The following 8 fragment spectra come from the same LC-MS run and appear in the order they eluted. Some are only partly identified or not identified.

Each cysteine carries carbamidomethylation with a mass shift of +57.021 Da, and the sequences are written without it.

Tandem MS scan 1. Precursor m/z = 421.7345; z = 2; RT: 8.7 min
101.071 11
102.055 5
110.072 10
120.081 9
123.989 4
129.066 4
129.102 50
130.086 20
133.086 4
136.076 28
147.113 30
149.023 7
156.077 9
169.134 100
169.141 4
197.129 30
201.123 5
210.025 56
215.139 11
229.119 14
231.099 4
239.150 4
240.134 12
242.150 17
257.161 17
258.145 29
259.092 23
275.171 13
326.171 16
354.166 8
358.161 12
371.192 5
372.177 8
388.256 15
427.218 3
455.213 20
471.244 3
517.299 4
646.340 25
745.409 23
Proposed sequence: PVEELQK
Match confidence: almost certain
Mods: none; Share of listed intensity explained: 76%; Bonds covered: 6 of 6; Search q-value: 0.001; Source protein: Normal mucosa of esophagus-specific gene 1 protein (Nmes1, Q810Q5); Taxon: Mus musculus; Measured neutral mass: 841.454 Da
Marked peaks:
101.071 11 immonium Q
102.055 5 immonium E
110.072 10 unassigned
120.081 9 unassigned
123.989 4 unassigned
129.066 4 unassigned
129.102 50 y(1)-H2O
130.086 20 y(1)-NH3
133.086 4 unassigned
136.076 28 unassigned
147.113 30 y(1)
149.023 7 unassigned
156.077 9 unassigned
169.134 100 a(2)
169.141 4 unassigned
197.129 30 b(2)
201.123 5 internal-VE-CO
210.025 56 unassigned
215.139 11 unassigned
229.119 14 internal-VE
231.099 4 internal-EE-CO
239.150 4 unassigned
240.134 12 unassigned
242.150 17 internal-LQ
257.161 17 y(2)-H2O
258.145 29 y(2)-NH3
259.092 23 internal-EE
275.171 13 y(2)
326.171 16 b(3)
354.166 8 internal-EEL-H2O
358.161 12 internal-VEE
371.192 5 internal-ELQ
372.177 8 internal-EEL
388.256 15 y(3)
427.218 3 a(4)
455.213 20 b(4)
471.244 3 internal-VEEL
517.299 4 y(4)
646.340 25 y(5)
745.409 23 y(6)

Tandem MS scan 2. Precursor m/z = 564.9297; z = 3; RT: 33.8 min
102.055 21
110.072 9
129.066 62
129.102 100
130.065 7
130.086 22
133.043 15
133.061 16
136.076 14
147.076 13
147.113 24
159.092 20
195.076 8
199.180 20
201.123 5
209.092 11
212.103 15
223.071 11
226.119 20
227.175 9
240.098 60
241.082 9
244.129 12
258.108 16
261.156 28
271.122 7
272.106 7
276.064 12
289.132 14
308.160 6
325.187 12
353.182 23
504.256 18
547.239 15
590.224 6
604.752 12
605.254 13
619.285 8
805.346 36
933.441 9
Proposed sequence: EQLLDCKGEDGWNK selected as M+1
Match confidence: almost certain
Mods: only the fixed ones; Share of listed intensity explained: 69%; Bonds covered: 9 of 13; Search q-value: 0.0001; Source protein: E3 SUMO-protein ligase RanBP2 (Ranbp2, Q9ERU9); Taxon: Mus musculus; Measured neutral mass: 1691.767 Da (M+1 peak)
Marked peaks:
102.055 21 a(1)
110.072 9 unassigned
129.066 62 unassigned
129.102 100 y(1)-H2O
130.065 7 unassigned
130.086 22 y(1)-NH3
133.043 15 immonium C(cam)
133.061 16 unassigned
136.076 14 unassigned
147.076 13 unassigned
147.113 24 y(1)
159.092 20 immonium W
195.076 8 unassigned
199.180 20 internal-LL-CO
201.123 5 unassigned
209.092 11 unassigned
212.103 15 unassigned
223.071 11 unassigned
226.119 20 unassigned
227.175 9 internal-LL
240.098 60 b(2)-H2O
241.082 9 b(2)-NH3
244.129 12 y(2)-NH3
258.108 16 b(2)
261.156 28 y(2)
271.122 7 unassigned
272.106 7 unassigned
276.064 12 internal-DC
289.132 14 internal-CK
308.160 6 unassigned
325.187 12 unassigned
353.182 23 b(3)-H2O
504.256 18 y(4)
547.239 15 y(9)^2
590.224 6 unassigned
604.752 12 y(10)^2
605.254 13 y(10)^2 iso1
619.285 8 y(5)
805.346 36 y(7)
933.441 9 y(8)

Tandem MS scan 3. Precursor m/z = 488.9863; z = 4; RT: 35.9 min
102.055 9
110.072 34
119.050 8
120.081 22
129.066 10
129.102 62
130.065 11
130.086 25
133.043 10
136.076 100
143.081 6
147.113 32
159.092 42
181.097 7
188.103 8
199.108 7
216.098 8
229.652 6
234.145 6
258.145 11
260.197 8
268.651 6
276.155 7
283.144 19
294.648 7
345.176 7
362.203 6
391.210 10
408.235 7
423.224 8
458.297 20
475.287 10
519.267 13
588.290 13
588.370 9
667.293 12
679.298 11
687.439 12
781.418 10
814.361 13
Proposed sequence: NTEYKGEYWADHPTIK selected as M+1
Match confidence: highly likely
Mods: none; Share of listed intensity explained: 61%; Bonds covered: 5 of 15; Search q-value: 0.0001; Source protein: Probable E3 ubiquitin-protein ligase HERC4 (Herc4, Q6PAV2); Taxon: Mus musculus; Measured neutral mass: 1951.916 Da (M+1 peak)
Marked peaks:
102.055 9 immonium E
110.072 34 immonium H
119.050 8 unassigned
120.081 22 unassigned
129.066 10 unassigned
129.102 62 y(1)-H2O
130.065 11 unassigned
130.086 25 y(1)-NH3
133.043 10 unassigned
136.076 100 immonium Y
143.081 6 unassigned
147.113 32 y(1)
159.092 42 immonium W
181.097 7 internal-PT-H2O
188.103 8 a(2)
199.108 7 internal-PT
216.098 8 b(2)
229.652 6 y(4)^2
234.145 6 unassigned
258.145 11 unassigned
260.197 8 y(2)
268.651 6 unassigned
276.155 7 unassigned
283.144 19 unassigned
294.648 7 unassigned
345.176 7 unassigned
362.203 6 unassigned
391.210 10 y(7)^2
408.235 7 unassigned
423.224 8 unassigned
458.297 20 y(4)
475.287 10 unassigned
519.267 13 unassigned
588.290 13 unassigned
588.370 9 unassigned
667.293 12 unassigned
679.298 11 unassigned
687.439 12 unassigned
781.418 10 y(7)
814.361 13 unassigned

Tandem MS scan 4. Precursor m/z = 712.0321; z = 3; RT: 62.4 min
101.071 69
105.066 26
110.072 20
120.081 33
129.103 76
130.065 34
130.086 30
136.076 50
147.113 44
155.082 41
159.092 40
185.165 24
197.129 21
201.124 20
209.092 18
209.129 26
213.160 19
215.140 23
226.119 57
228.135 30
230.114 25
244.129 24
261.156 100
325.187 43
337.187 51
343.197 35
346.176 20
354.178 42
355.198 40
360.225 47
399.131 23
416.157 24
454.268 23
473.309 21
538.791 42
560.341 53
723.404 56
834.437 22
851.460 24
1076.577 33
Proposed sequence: FLVLSFCLAQYSKWENK selected as M+1
Match confidence: about even
Other candidates: FLVLSFCLAQYSKWEN(deam)K - less likely; SLQLLMDRVDEMSQDIIK - less likely
Measured neutral mass: 2133.074 Da (M+1 peak)
Marked peaks, taking the likeliest candidate:
101.071 69 immonium Q
105.066 26 unassigned
110.072 20 unassigned
120.081 33 immonium F
129.103 76 y(1)-H2O
130.065 34 unassigned
130.086 30 y(1)-NH3
136.076 50 immonium Y
147.113 44 y(1)
155.082 41 unassigned
159.092 40 immonium W
185.165 24 unassigned
197.129 21 unassigned
201.124 20 unassigned
209.092 18 unassigned
209.129 26 unassigned
213.160 19 unassigned
215.140 23 unassigned
226.119 57 unassigned
228.135 30 unassigned
230.114 25 unassigned
244.129 24 y(2)-NH3
261.156 100 b(2)
325.187 43 unassigned
337.187 51 unassigned
343.197 35 unassigned
346.176 20 unassigned
354.178 42 unassigned
355.198 40 unassigned
360.225 47 b(3)
399.131 23 unassigned
416.157 24 unassigned
454.268 23 unassigned
473.309 21 b(4)
538.791 42 unassigned
560.341 53 b(5)
723.404 56 unassigned
834.437 22 unassigned
851.460 24 unassigned
1076.577 33 unassigned

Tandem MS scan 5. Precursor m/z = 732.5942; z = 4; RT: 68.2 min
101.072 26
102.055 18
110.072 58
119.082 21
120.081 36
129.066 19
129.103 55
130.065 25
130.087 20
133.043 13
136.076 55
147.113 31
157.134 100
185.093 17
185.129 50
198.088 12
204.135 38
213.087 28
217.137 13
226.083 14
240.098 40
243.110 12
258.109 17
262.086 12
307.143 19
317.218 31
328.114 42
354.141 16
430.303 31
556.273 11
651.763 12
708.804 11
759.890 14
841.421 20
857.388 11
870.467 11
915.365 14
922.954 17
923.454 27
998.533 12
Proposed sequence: ALEQNPDDAQYYCQRAYCHILLGK selected as M+1
Match confidence: more likely than not
Other candidates: ALEQNPDDAQ(deam)YYCQRAYCHILLGK - less likely
Source protein: Protein SGT1 homolog (Sugt1, Q9CX34); Taxon: Mus musculus; Measured neutral mass: 2926.348 Da (M+1 peak)
Marked peaks, taking the likeliest candidate:
101.072 26 immonium Q
102.055 18 immonium E
110.072 58 immonium H
119.082 21 unassigned
120.081 36 unassigned
129.066 19 unassigned
129.103 55 y(1)-H2O
130.065 25 unassigned
130.087 20 y(1)-NH3
133.043 13 immonium C(cam)
136.076 55 immonium Y
147.113 31 y(1)
157.134 100 a(2)
185.093 17 internal-PD-CO
185.129 50 b(2)
198.088 12 unassigned
204.135 38 y(2)
213.087 28 internal-PD
217.137 13 unassigned
226.083 14 unassigned
240.098 40 internal-EQ-H2O
243.110 12 internal-QN
258.109 17 internal-EQ
262.086 12 unassigned
307.143 19 unassigned
317.218 31 y(3)
328.114 42 internal-PDD
354.141 16 unassigned
430.303 31 y(4)
556.273 11 b(5)
651.763 12 unassigned
708.804 11 unassigned
759.890 14 y(12)^2
841.421 20 y(13)^2
857.388 11 unassigned
870.467 11 unassigned
915.365 14 unassigned
922.954 17 y(14)^2
923.454 27 y(14)^2 iso1
998.533 12 unassigned

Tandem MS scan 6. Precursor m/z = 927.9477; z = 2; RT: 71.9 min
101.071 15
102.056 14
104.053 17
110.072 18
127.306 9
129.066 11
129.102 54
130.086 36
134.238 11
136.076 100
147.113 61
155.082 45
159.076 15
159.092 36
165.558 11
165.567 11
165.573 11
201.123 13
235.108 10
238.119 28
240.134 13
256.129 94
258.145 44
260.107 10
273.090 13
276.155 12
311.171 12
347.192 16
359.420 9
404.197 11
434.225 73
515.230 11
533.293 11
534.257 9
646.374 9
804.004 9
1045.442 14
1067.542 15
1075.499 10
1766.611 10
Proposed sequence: PGTMQCLGAEYLVSAEK selected as M+1
Match confidence: almost certain
Mods: only the fixed ones; Share of listed intensity explained: 74%; Bonds covered: 10 of 16; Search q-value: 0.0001; Source protein: Choline transporter-like protein 3 (Slc44a3, Q921V7); Taxon: Mus musculus; Measured neutral mass: 1853.881 Da (M+1 peak)
Marked peaks:
101.071 15 immonium Q
102.056 14 immonium E
104.053 17 immonium M
110.072 18 unassigned
127.306 9 unassigned
129.066 11 internal-GA
129.102 54 y(1)-H2O
130.086 36 y(1)-NH3
134.238 11 unassigned
136.076 100 immonium Y
147.113 61 y(1)
155.082 45 b(2)
159.076 15 internal-GT
159.092 36 unassigned
165.558 11 unassigned
165.567 11 unassigned
165.573 11 unassigned
201.123 13 unassigned
235.108 10 unassigned
238.119 28 b(3)-H2O
240.134 13 unassigned
256.129 94 b(3)
258.145 44 y(2)-H2O
260.107 10 internal-MQ
273.090 13 unassigned
276.155 12 y(2)
311.171 12 unassigned
347.192 16 y(3)
359.420 9 unassigned
404.197 11 unassigned
434.225 73 y(4)
515.230 11 b(5)
533.293 11 y(5)
534.257 9 unassigned
646.374 9 y(6)
804.004 9 unassigned
1045.442 14 b(10)
1067.542 15 unassigned
1075.499 10 unassigned
1766.611 10 unassigned

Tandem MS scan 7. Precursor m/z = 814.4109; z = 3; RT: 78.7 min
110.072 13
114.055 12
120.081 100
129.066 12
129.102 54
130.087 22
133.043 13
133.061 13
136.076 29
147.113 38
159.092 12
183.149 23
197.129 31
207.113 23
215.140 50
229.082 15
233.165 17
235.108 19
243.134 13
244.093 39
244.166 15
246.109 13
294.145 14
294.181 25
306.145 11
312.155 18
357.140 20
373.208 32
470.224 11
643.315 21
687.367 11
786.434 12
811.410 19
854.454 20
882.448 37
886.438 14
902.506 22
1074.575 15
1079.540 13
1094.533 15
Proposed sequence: YRSVSAFAPICNPVLCSWGKK selected as M+1
Match confidence: less likely
Other candidates: YRSVSAFAPICN(deam)PVLCSWGKK - less likely
Measured neutral mass: 2440.211 Da (M+1 peak)
Marked peaks, taking the likeliest candidate:
110.072 13 unassigned
114.055 12 unassigned
120.081 100 immonium F
129.066 12 unassigned
129.102 54 y(1)-H2O
130.087 22 y(1)-NH3
133.043 13 immonium C(cam)
133.061 13 unassigned
136.076 29 immonium Y
147.113 38 y(1)
159.092 12 immonium W
183.149 23 unassigned
197.129 31 unassigned
207.113 23 unassigned
215.140 50 unassigned
229.082 15 unassigned
233.165 17 unassigned
235.108 19 unassigned
243.134 13 unassigned
244.093 39 unassigned
244.166 15 unassigned
246.109 13 unassigned
294.145 14 unassigned
294.181 25 unassigned
306.145 11 internal-SAF
312.155 18 unassigned
357.140 20 unassigned
373.208 32 unassigned
470.224 11 unassigned
643.315 21 unassigned
687.367 11 unassigned
786.434 12 unassigned
811.410 19 b(7)
854.454 20 a(8)
882.448 37 b(8)
886.438 14 unassigned
902.506 22 unassigned
1074.575 15 y(9)
1079.540 13 unassigned
1094.533 15 unassigned

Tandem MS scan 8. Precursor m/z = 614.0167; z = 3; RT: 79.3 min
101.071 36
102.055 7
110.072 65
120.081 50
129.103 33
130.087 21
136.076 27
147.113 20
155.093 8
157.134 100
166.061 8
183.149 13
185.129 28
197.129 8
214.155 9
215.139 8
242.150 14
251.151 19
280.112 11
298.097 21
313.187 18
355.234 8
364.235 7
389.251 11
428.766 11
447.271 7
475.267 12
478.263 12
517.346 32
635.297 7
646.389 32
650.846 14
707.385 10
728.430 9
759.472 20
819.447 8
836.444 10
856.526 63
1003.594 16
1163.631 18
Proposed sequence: ALQLLHCFPLETRLK selected as M+1
Match confidence: almost certain
Mods: only the fixed ones; Share of listed intensity explained: 83%; Bonds covered: 11 of 14; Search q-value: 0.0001; Source protein: Ubiquitin-like modifier-activating enzyme 6 (Uba6, Q8C7R4); Taxon: Mus musculus; Measured neutral mass: 1839.028 Da (M+1 peak)
Marked peaks:
101.071 36 immonium Q
102.055 7 immonium E
110.072 65 immonium H
120.081 50 immonium F
129.103 33 y(1)-H2O
130.087 21 y(1)-NH3
136.076 27 unassigned
147.113 20 y(1)
155.093 8 unassigned
157.134 100 a(2)
166.061 8 unassigned
183.149 13 unassigned
185.129 28 b(2)
197.129 8 unassigned
214.155 9 internal-LQ-CO
215.139 8 unassigned
242.150 14 internal-LQ
251.151 19 internal-LH
280.112 11 unassigned
298.097 21 internal-HC
313.187 18 b(3)
355.234 8 internal-LQL
364.235 7 internal-LLH
389.251 11 unassigned
428.766 11 y(7)^2
447.271 7 unassigned
475.267 12 unassigned
478.263 12 unassigned
517.346 32 y(4)
635.297 7 unassigned
646.389 32 y(5)
650.846 14 y(10)^2
707.385 10 y(11)^2
728.430 9 unassigned
759.472 20 y(6)
819.447 8 y(13)-NH3^2
836.444 10 b(7)
856.526 63 y(7)
1003.594 16 y(8)
1163.631 18 y(9)

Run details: This sample is of Mus musculus origin. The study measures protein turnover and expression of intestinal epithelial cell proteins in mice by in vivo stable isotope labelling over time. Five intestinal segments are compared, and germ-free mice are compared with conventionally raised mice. Experimental condition: fraction: SAX fraction pH 3. The sample was digested using trypsin. Method used for fragmentation: HCD.